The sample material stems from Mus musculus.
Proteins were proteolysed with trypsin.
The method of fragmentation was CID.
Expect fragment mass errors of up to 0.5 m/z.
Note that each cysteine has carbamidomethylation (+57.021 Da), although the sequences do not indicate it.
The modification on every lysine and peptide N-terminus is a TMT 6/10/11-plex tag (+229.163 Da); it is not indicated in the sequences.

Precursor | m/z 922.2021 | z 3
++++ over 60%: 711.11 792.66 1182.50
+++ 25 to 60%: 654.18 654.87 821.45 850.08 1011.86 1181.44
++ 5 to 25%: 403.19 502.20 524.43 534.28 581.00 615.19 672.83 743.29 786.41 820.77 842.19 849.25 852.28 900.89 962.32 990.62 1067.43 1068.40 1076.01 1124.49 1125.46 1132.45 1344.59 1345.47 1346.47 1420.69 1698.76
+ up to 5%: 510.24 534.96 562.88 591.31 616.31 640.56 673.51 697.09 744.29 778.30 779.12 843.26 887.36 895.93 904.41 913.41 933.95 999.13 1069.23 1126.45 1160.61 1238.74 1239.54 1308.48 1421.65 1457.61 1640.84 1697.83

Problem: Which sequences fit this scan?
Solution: KYPTVLFIYGGPQVQLVNNR
Chance of being right: 0.99

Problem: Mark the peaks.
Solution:
403.19  y3
502.20  y4
524.43  b5²⁺
534.28  y9²⁺
562.88  y10²⁺
581.00  b6²⁺
591.31  y11²⁺
615.19  y5
616.31  y5 isotope
654.18  b7²⁺
672.83  y12²⁺
711.11  b8²⁺
743.29  y6
744.29  y6 isotope
792.66  b9²⁺
821.45  b10²⁺
849.25  b11²⁺
962.32  b13²⁺
999.13  y18-H2O²⁺
1011.86  b14²⁺
1067.43  y9
1068.40  y9 isotope
1076.01  b15²⁺
1124.49  y10
1125.46  y10 isotope
1132.45  b16²⁺
1160.61  b6
1181.44  y11 or b17²⁺
1238.74  b18²⁺
1344.59  y12
1345.47  y12 isotope
1420.69  b8
1421.65  b8 isotope
1457.61  y13
1640.84  b10
1697.83  b11

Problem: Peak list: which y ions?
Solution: y3, y4, y5, y6, y9, y10, y11, y12 and y13.

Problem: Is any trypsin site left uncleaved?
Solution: Cleavage was missed after K1, for a total of 1.